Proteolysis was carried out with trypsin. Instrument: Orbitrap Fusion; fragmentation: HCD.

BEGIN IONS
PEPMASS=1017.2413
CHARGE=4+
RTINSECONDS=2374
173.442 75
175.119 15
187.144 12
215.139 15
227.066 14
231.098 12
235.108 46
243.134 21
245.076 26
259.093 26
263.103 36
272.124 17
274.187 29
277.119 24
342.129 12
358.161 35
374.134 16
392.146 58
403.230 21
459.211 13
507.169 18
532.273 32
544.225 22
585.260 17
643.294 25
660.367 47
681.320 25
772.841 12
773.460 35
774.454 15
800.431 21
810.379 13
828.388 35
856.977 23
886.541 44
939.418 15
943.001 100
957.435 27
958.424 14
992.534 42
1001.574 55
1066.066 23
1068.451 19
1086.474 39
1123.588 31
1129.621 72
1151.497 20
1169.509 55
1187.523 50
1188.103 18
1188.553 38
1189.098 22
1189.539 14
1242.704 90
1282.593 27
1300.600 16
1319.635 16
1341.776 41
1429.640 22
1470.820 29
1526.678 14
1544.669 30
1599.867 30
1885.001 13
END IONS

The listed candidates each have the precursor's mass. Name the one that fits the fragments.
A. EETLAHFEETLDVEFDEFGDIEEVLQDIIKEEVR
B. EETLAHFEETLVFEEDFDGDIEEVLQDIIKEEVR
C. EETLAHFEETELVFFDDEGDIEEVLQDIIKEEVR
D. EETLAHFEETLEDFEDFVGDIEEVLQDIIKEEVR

Best fit: D
b and y ions that find a matching peak: 24 for A, 24 for B, 24 for C and 30 for D.

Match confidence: confident
Fragment matches: 175.119 -> y(1); 187.144 -> TL-CO internal; 215.139 -> TL internal; 227.066 -> ED-H2O internal; 231.098 -> a(2); 235.108 -> DF-CO internal; 243.134 -> LE internal; 245.076 -> ED internal; 259.093 -> b(2); 263.103 -> DF internal; 272.124 -> VGD internal; 274.187 -> y(2); 277.119 -> FE internal; 342.129 -> b(3)-H2O; 358.161 -> LED internal; 374.134 -> EDF-H2O internal; 392.146 -> EDF internal; 403.230 -> y(3); 459.211 -> TLED internal; 507.169 -> DFED internal; 532.273 -> y(4); 585.260 -> b(10)-H2O^2; 660.367 -> y(5); 681.320 -> b(6); 772.841 -> b(13)^2; 773.460 -> y(6); 800.431 -> y(13)^2; 810.379 -> b(7)-H2O; 828.388 -> b(7); 856.977 -> y(14)^2; 886.541 -> y(7); 939.418 -> b(8)-H2O; 943.001 -> y(16)^2; 957.435 -> b(8); 992.534 -> y(17)^2; 1066.066 -> y(18)^2; 1086.474 -> b(9); 1123.588 -> y(19)^2; 1129.621 -> y(9); 1169.509 -> b(10)-H2O; 1187.523 -> b(10); 1188.103 -> y(20)^2; 1242.704 -> y(10); 1282.593 -> b(11)-H2O; 1300.600 -> b(11); 1341.776 -> y(11); 1429.640 -> b(12); 1470.820 -> y(12); 1526.678 -> b(13)-H2O; 1544.669 -> b(13); 1599.867 -> y(13); 1885.001 -> y(16)